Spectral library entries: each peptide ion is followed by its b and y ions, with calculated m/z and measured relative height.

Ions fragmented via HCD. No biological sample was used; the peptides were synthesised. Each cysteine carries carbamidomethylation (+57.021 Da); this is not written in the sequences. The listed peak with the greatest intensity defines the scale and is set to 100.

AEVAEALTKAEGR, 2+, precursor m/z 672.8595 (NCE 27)
    201.087 <62> b2
    232.140 <38> y2
    300.155 <62> b3
    371.193 <25> b4
    432.220 <25> y4
    487.767 <12> y9²⁺
    500.235 <25> b5
    523.285 <62> y10²⁺
    560.315 <25> y5
    571.272 <25> b6
    572.820 <100> y11²⁺
    637.341 <25> y12²⁺
    661.363 <75> y6
    774.447 <62> y7
    845.484 <62> y8
    974.527 <50> y9
    1045.564 <62> y10
    1113.579 <12> b11
    1144.632 <12> y11

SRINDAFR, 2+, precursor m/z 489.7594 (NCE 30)
    175.119 <57> y1
    244.140 <12> b2
    322.187 <4> y2
    357.224 <2> b3
    368.193 <2> y6²⁺
    393.224 <96> y3
    471.267 <2> b4
    508.251 <11> y4
    586.294 <100> b5
    622.294 <28> y5
    657.331 <39> b6
    735.378 <45> y6
    804.400 <32> b7

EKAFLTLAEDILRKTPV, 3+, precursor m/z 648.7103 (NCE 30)
    118.086 <2> y1
    215.139 <100> y2
    258.145 <12> b2
    316.187 <11> y3
    329.182 <24> b3
    413.779 <9> y7²⁺
    444.282 <3> y4
    471.293 <6> y8²⁺
    476.250 <6> b4
    535.814 <5> y9²⁺
    571.332 <30> y10²⁺
    589.334 <5> b5
    600.383 <9> y5
    627.874 <24> y11²⁺
    678.398 <63> y12²⁺
    690.382 <3> b6
    713.467 <10> y6
    734.940 <51> y13²⁺
    803.466 <3> b7
    808.475 <48> y14²⁺
    814.972 <3> b14²⁺
    826.551 <7> y7
    843.993 <83> y15²⁺
    865.496 <11> b15²⁺
    874.503 <2> b8
    914.022 <1> b16²⁺
    941.578 <11> y8
    1070.620 <11> y9
    1118.573 <2> b10
    1141.658 <22> y10
    1254.742 <10> y11
    1355.789 <5> y12

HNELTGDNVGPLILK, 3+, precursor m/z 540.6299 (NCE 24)
    147.113 <5> y1
    252.109 <2> b2
    260.197 <9> y2
    292.213 <5> y5²⁺
    298.145 <5> b5²⁺
    320.723 <3> y6²⁺
    370.257 <3> y7²⁺
    373.281 <4> y3
    381.152 <4> b3
    384.170 <3> b7²⁺
    441.191 <7> b8²⁺
    486.365 <1> y4
    490.725 <15> b9²⁺
    494.236 <16> b4
    519.236 <2> b10²⁺
    567.762 <1> b11²⁺
    583.418 <21> y5
    595.283 <12> b5
    624.304 <1> b12²⁺
    640.439 <100> y6
    652.305 <5> b6
    739.508 <11> y7
    767.332 <16> b7
    853.551 <4> y8
    881.375 <49> b8
    980.443 <2> b9
    1025.599 <1> y10
    1037.465 <2> b10

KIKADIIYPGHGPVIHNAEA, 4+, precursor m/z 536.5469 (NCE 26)
    219.098 <4> y2
    242.186 <4> b2
    278.676 <10> b5²⁺
    290.135 <2> y3
    335.218 <17> b6²⁺
    391.760 <17> b7²⁺
    400.204 <2> y12³⁺
    404.178 <3> y4
    412.908 <7> b11³⁺
    425.725 <3> y8²⁺
    431.915 <11> b12³⁺
    454.235 <2> y9²⁺
    454.558 <6> y13³⁺
    464.266 <14> b13³⁺
    473.292 <6> b8²⁺
    492.253 <3> y14³⁺
    497.289 <2> b14³⁺
    522.765 <7> y10²⁺
    529.947 <3> y15³⁺
    541.237 <4> y5
    550.329 <3> b10²⁺
    551.275 <4> y11²⁺
    556.345 <8> b5
    580.670 <7> b16³⁺
    599.802 <100> y12²⁺
    618.684 <14> b17³⁺
    618.859 <7> b11²⁺
    634.667 <3> y18³⁺
    642.363 <21> b18³⁺
    654.321 <4> y6
    669.429 <27> b6
    681.333 <88> y13²⁺
    685.378 <19> b19³⁺
    737.875 <21> y14²⁺
    745.430 <2> b14²⁺
    782.513 <15> b7
    794.418 <4> y15²⁺
    801.972 <4> b15²⁺
    850.442 <5> y8
    907.463 <9> y9
    945.577 <3> b8

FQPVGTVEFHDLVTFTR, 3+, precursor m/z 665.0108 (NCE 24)
    276.134 <27> b2
    524.283 <2> y4
    761.388 <11> y13²⁺
    810.923 <3> y14²⁺
    851.462 <2> y7
    859.433 <100> b15²⁺
    988.521 <2> y8
    1135.589 <1> y9
    1264.632 <2> y10

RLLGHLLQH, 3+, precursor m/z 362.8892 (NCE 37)
    156.077 <100> y1
    270.192 <18> b2
    284.135 <5> y2
    289.182 <31> b5²⁺
    324.185 <2> y5²⁺
    345.724 <4> b6²⁺
    383.277 <14> b3
    397.219 <7> y3
    440.298 <100> b4
    510.303 <3> y4
    577.357 <46> b5
    690.441 <4> b6

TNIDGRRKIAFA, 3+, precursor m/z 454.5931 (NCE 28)
    216.098 <32> b2
    237.123 <12> y2
    329.182 <2> b3
    421.245 <2> y4
    444.209 <4> b4
    459.785 <52> y8²⁺
    471.267 <2> b8²⁺
    517.299 <28> y9²⁺
    527.809 <4> b9²⁺
    549.340 <10> y5
    563.328 <24> b10²⁺
    573.841 <100> y10²⁺
    630.862 <85> y11²⁺
    636.862 <75> b11²⁺

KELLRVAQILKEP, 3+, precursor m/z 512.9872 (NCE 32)
    116.071 <100> y1
    245.113 <2> y2
    258.145 <5> b2
    371.229 <5> b3
    373.208 <3> y3
    405.763 <2> b7²⁺
    469.793 <16> b8²⁺
    484.313 <3> b4
    486.292 <1> y4
    526.335 <30> b9²⁺
    582.877 <27> b10²⁺
    640.414 <5> b5
    646.924 <7> b11²⁺
    704.930 <5> y12²⁺
    711.446 <30> b12²⁺
    938.578 <5> b8
    1051.662 <7> b9
    1164.746 <10> b10

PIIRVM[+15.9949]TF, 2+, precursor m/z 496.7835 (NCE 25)
    166.086 <25> y1
    211.144 <68> b2
    267.134 <34> y2
    324.228 <5> b3
    363.720 <28> b6²⁺
    414.169 <4> y3
    414.244 <44> b7²⁺
    448.257 <1> y7²⁺
    480.329 <11> b4
    513.238 <2> y4
    579.398 <8> b5
    669.339 <15> y5
    726.433 <24> b6
    782.423 <100> y6
    827.481 <11> b7
    895.507 <28> y7

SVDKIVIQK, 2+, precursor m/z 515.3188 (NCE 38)
    147.113 <84> y1
    187.108 <84> b2
    275.171 <68> y2
    302.135 <26> b3
    364.755 <11> y6²⁺
    388.255 <84> y3
    422.269 <16> y7²⁺
    430.230 <42> b4
    487.324 <74> y4
    543.314 <100> b5
    600.408 <47> y5
    642.382 <79> b6
    728.503 <16> y6
    755.466 <16> b7
    843.530 <47> y7

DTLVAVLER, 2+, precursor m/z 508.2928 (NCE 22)
    175.119 <3> y1
    217.082 <19> b2
    304.162 <8> y2
    330.166 <34> b3
    343.713 <2> y6²⁺
    400.255 <13> y7²⁺
    417.246 <16> y3
    429.234 <29> b4
    450.779 <2> y8²⁺
    500.271 <12> b5
    516.314 <27> y4
    587.351 <100> y5
    599.340 <5> b6
    686.420 <56> y6
    712.424 <2> b7
    799.504 <19> y7

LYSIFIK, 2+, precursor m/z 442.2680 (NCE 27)
    147.113 <7> y1
    260.197 <10> y2
    277.155 <12> b2
    364.187 <3> b3
    407.265 <14> y3
    520.349 <5> y4
    607.381 <100> y5
    624.339 <1> b5
    770.445 <46> y6

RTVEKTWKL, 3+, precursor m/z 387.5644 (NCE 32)
    132.102 <100> y1
    258.156 <40> b2
    260.197 <57> y2
    274.166 <2> y4²⁺
    307.685 <2> b5²⁺
    338.213 <2> y5²⁺
    357.224 <78> b3
    446.276 <14> y3
    451.248 <8> b7²⁺
    486.267 <83> b4
    515.296 <15> b8²⁺
    547.324 <15> y4
    614.362 <48> b5
    675.419 <6> y5
    715.410 <12> b6
    901.489 <6> b7